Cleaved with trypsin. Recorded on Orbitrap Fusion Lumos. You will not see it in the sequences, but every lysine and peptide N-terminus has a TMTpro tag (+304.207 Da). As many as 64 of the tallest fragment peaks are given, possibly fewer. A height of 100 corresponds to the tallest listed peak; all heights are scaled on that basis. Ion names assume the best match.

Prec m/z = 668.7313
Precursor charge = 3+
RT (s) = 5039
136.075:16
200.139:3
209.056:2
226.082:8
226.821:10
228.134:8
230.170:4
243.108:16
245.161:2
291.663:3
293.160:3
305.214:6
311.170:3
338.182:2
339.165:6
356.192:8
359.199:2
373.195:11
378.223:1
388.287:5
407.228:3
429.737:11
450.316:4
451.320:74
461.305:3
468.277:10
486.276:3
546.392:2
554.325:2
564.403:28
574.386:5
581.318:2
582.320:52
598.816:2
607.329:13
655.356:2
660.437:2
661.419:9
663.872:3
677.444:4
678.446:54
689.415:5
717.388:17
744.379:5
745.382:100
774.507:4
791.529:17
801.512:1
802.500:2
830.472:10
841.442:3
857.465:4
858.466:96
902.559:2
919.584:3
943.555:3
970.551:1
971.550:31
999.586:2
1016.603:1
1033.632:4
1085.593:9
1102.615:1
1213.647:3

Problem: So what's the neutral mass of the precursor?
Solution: 2003.172 Da, where the mass equals 3 times (m/z − 1.00728).

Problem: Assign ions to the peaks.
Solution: 451.32 (y1 +K) | 564.40 (y2 +I) | 678.45 (y3 +N) | 791.53 (y4 +L) | 919.58 (y5 +Q) | 1033.63 (y6 +N) | 468.28 (b1 +Y) | 582.32 (b2 +N) | 745.38 (b3 +Y) | 858.47 (b4 +L) | 971.55 (b5 +I) | 1085.59 (b6 +N) | 1213.65 (b7 +Q) | 546.39 (y2-H2O) | 660.44 (y3-H2O) | 661.42 (y3-NH3) | 774.51 (y4-NH3) | 902.56 (y5-NH3) | 1016.60 (y6-NH3) | 841.44 (b4-NH3) | 554.33 (a2) | 717.39 (a3) | 830.47 (a4) | 943.56 (a5) | 200.14 (int. IN-CO) | 228.13 (int. IN) | 243.11 (int. NQ) | 356.19 (int. INQ) | 136.08 (immonium Y) | 305.21 (intact tag)

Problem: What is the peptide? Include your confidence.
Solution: YNYLINQLNIK
Est. probability: 99%